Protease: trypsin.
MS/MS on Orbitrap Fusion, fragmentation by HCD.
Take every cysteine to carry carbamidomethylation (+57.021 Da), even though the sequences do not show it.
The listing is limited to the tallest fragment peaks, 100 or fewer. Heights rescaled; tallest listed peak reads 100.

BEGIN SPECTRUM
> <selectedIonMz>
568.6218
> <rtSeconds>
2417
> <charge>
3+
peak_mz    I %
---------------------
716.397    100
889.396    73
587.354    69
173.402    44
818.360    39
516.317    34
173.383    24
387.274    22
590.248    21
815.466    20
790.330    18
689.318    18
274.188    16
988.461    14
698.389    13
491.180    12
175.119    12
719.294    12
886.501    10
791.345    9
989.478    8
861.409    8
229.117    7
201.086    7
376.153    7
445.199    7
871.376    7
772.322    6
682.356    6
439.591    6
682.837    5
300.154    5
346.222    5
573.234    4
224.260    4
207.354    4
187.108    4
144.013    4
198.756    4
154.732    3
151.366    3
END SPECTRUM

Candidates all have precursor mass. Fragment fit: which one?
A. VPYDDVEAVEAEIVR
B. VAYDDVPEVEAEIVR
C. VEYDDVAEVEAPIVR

A

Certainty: 0.99
Explained peaks: 175.119 -> y1 | 274.188 -> y2 | 387.274 -> y3 | 516.317 -> y4 | 587.354 -> y5 | 716.397 -> y6 | 815.466 -> y7 | 886.501 -> y8 | 590.248 -> b5 | 689.318 -> b6 | 818.360 -> b7 | 889.396 -> b8 | 988.461 -> b9 | 698.389 -> y6-H2O | 201.086 -> internal EA | 229.117 -> internal VE | 300.154 -> internal VEA | 376.153 -> internal PYD | 491.180 -> internal PYDD | 719.294 -> internal PYDDVE